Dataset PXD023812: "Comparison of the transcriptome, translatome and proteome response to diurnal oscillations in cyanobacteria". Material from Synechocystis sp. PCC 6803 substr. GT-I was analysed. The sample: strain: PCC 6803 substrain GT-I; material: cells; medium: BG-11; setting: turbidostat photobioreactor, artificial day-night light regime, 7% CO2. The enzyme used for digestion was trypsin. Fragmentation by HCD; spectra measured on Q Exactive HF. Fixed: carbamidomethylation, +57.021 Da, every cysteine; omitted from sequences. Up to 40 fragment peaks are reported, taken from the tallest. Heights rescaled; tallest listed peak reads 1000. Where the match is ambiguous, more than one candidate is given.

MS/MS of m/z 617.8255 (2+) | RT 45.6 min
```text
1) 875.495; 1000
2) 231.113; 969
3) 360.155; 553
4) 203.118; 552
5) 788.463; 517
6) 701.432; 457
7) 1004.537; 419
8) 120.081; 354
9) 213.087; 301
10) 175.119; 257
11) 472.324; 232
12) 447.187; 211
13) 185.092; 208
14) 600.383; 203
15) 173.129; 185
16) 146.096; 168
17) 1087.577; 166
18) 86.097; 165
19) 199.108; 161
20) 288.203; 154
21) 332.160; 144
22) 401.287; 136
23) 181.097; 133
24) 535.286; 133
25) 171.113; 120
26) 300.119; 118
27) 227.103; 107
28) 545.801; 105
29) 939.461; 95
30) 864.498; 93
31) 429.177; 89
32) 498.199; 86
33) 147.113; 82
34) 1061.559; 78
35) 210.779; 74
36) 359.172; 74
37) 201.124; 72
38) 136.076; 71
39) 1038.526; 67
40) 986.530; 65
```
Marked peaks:
175.119: y(1)
288.203: y(2)
401.287: y(3)
472.324: y(4)
600.383: y(5)
701.432: y(6)
788.463: y(7)
875.495: y(8)
1004.537: y(9)
1061.559: y(10)
231.113: b(2)
360.155: b(3)
447.187: b(4)
986.530: y(9)-H2O
429.177: b(4)-H2O
146.096: a(1)
203.118: a(2)
332.160: a(3)
86.097: imm(L/I)
120.081: imm(F)
Best hit: (+26)-FGESSTQALIR
Posterior probability: 90%
Mods: an acetaldehyde adduct on the N-terminus; Theoretical neutral mass: 1233.6354 Da; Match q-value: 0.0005; Species: Synechocystis sp.; Residues whose order the peaks leave open: none